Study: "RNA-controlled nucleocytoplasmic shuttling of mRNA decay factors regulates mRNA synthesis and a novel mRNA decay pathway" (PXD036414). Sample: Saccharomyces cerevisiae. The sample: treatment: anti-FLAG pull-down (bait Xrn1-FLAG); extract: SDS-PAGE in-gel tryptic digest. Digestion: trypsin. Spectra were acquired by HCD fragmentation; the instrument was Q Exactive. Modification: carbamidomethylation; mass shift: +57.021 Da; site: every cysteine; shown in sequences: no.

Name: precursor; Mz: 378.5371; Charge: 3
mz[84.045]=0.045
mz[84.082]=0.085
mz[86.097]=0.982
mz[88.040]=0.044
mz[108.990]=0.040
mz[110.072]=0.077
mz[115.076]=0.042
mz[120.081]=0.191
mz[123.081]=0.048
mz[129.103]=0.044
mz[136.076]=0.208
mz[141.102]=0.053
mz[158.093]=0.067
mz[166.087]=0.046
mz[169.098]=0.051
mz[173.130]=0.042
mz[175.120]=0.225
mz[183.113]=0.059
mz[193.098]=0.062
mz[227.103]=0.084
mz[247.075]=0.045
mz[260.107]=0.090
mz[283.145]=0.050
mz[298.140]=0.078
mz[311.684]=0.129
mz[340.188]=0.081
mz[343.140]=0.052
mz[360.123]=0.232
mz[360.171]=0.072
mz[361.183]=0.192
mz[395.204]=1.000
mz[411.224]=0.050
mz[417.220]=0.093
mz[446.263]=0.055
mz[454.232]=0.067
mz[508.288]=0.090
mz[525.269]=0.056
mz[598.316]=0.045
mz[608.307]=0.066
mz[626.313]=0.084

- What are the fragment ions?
  395.204 = y3, 86.097 = L/I immonium, 175.120 = y1, 136.076 = Y immonium, 508.288 = y4, 227.103 = int. PE, 626.313 = b6, 340.188 = int. PEI, 298.140 = b3, 454.232 = int. PEIN, 158.093 = y1-NH3, 608.307 = b6-H2O, 525.269 = b5, 141.102 = a2, 169.098 = b2, 411.224 = b4, 84.045 = E-H2O immonium

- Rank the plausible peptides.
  {"APEINTIGYR": 0.99}

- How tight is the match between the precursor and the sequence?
  We calculate m/z 378.5365, so the error is +1.6 ppm.